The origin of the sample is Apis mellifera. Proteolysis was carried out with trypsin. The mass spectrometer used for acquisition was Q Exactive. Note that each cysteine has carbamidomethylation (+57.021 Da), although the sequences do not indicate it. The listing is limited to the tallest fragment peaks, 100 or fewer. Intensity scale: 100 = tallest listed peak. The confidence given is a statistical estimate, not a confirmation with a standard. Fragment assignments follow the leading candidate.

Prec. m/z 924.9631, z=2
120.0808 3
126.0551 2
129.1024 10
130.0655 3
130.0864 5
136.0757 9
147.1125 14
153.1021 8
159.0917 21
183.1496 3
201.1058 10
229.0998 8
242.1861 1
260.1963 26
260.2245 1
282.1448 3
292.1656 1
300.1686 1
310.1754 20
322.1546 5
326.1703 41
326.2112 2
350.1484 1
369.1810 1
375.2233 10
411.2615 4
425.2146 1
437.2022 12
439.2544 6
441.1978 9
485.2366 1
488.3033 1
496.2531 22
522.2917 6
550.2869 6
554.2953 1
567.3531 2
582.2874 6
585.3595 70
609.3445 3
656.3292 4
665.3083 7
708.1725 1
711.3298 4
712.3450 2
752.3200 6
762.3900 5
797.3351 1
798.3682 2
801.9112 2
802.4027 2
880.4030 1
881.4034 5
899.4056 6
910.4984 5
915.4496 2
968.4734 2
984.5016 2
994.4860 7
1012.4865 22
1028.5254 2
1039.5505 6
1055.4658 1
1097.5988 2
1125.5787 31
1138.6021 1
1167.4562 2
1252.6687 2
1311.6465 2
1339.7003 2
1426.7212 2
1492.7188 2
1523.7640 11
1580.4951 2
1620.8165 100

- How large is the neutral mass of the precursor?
  From (m/z − 1.00728) × 2 we get 1847.912 Da.

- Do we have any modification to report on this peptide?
  No.

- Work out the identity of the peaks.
  147.1125 y1, 310.1754 y2, 496.2531 y3, 609.3445 y4, 910.4984 y7, 1039.5505 y8, 1138.6021 y9, 1252.6687 y10, 1339.7003 y11, 1426.7212 y12, 1523.7640 y13, 762.3900 y13^2+, 1620.8165 y14, 229.0998 b2, 129.1024 y1-18, 130.0864 y1-17, 292.1656 y2-18, 801.9112 y14-18^2+, 802.4027 y14-17^2+, 201.1058 a2, 282.1448 int(PPS), 300.1686 int(IW), 322.1546 int(WY-28), 350.1484 int(WY), 485.2366 int(PSSNV), 582.2874 int(PPSSNV), 136.0757 imm. Y, 159.0917 imm. W

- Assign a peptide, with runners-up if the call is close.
  1) PMPPSSNVESTLIWYK, 0.99

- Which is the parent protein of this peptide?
  Sodium/potassium-transporting ATPase subunit beta-2 (408722, A0A7M7R6N0), residues 95 to 110.

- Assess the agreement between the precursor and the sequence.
  With a calculated m/z of 924.9637, the error comes to -0.6 ppm.

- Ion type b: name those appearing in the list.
  b2.

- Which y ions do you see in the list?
  y1, y2, y3, y4, y7, y8, y9, y10, y11, y12, y13 and y14.